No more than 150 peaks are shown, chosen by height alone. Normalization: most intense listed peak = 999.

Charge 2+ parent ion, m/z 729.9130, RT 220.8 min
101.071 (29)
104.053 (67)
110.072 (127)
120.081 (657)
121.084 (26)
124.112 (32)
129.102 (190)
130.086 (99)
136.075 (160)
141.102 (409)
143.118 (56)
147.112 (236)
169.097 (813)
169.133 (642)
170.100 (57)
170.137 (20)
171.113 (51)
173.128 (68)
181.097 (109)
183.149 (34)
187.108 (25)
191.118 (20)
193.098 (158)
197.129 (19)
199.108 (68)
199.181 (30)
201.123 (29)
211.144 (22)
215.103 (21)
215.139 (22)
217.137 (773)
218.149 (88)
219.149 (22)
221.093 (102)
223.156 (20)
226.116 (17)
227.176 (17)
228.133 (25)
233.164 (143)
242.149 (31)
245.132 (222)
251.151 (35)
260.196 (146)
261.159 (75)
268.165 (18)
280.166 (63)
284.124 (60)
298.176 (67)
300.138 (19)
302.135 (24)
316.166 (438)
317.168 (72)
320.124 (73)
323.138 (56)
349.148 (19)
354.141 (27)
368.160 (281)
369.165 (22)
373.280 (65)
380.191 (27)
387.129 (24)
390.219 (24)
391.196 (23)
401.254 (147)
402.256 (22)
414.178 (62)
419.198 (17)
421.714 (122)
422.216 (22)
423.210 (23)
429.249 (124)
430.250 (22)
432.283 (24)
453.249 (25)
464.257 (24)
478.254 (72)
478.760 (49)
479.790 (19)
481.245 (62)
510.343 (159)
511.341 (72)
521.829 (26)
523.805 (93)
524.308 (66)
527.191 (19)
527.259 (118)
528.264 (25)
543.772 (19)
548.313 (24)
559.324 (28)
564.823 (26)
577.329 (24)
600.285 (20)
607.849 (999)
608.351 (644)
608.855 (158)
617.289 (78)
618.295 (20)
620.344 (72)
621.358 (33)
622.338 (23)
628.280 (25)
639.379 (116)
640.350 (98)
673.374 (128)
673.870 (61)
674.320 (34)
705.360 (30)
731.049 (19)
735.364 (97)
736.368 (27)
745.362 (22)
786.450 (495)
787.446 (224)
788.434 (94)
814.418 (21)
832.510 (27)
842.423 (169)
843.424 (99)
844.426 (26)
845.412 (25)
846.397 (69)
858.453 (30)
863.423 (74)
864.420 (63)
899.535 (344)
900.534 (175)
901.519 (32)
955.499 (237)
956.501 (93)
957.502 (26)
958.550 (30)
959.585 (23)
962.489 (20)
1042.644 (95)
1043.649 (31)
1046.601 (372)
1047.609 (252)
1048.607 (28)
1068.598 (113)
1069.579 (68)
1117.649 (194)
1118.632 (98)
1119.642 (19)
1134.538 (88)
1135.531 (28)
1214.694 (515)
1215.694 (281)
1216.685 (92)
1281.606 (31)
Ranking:
* IMPAFIFEHIIK [0.99]
Error: +0.7 ppm; Bonds covered: 10 of 11; Source protein: Syntenin-1 (SDCBP, O00560); Residues: 269-280
Labelled peaks:
104.053  imm(M)
110.072  imm(H)
120.081  imm(F)
121.084  imm(F)+i
129.102  y_1-H2O
130.086  y_1-NH3
141.102  int. PA-CO
147.112  y_1
169.097  int. PA
170.100  int. PA+i
199.181  int. II-CO
217.137  a_2
223.156  int. HI-CO
227.176  int. II
233.164  int. FI-CO
245.132  b_2
251.151  int. HI
260.196  y_2
261.159  int. FI
300.138  int. MPA
316.166  int. PAF
317.168  int. PAF+i
373.280  y_3
380.191  int. EHI
414.178  int. FEH
429.249  int. PAFI
430.250  int. PAFI+i
510.343  y_4
511.341  y_4+i
523.805  y_8²⁺
524.308  y_8²⁺+i
527.259  int. IFEH
528.264  int. IFEH+i
543.772  b_9²⁺
559.324  y_9²⁺
607.849  y_10²⁺
608.351  y_10²⁺+i
608.855  y_10²⁺+2i
639.379  y_5
673.374  b_6
705.360  int. PAFIFE
786.450  y_6
787.446  y_6+i
899.535  y_7
900.534  y_7+i
1046.601  y_8
1047.609  y_8+i
1048.607  y_8+2i
1117.649  y_9
1214.694  y_10
1215.694  y_10+i

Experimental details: The sample derives from Homo sapiens. Sample details: material: peripheral blood mononuclear cell nuclear extract; treatment: none (nuclear proteome); extract: nuclear extract, FASP digest; method: label-free, SAX fractionation; fraction: SAX pH 5. The method of fragmentation was HCD.